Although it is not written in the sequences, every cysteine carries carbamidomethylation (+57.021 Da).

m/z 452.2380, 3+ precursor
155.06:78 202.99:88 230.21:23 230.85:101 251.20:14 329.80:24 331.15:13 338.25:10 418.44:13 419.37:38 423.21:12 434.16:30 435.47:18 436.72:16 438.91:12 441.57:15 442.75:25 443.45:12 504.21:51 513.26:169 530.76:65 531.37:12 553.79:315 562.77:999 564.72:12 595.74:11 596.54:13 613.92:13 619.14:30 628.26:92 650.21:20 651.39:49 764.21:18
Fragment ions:
mz,ion
202.99,a2 or y5-17^3+
230.85,b2
419.37,y10^3+
504.21,y8-18^2+
513.26,y8^2+
553.79,y9-18^2+
562.77,y9^2+
628.26,y10^2+
Best hit: VMVICENPKHK (90%)
Modified residues: only the fixed ones
Elemental formula: C58H99N17O16S2
Matched intensity: 77%
Cleavages seen: 3 of 10
From protein: Large ribosomal subunit protein bL36 (rpmJ, A0A2T5IP80)
Position in protein: 23-33
Organism: Trichococcus patagoniensis

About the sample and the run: Sample from Trichococcus patagoniensis. Recorded for this sample: strain: DSM 18806T; material: cells; treatment: growth at 30 °C; extract: French press lysate, in-gel tryptic digest; fraction: gel slice d. Digested with trypsin. Instrument: LTQ Orbitrap (fragmentation by CID). Low-resolution MS/MS; allow 0.5 m/z on fragment masses.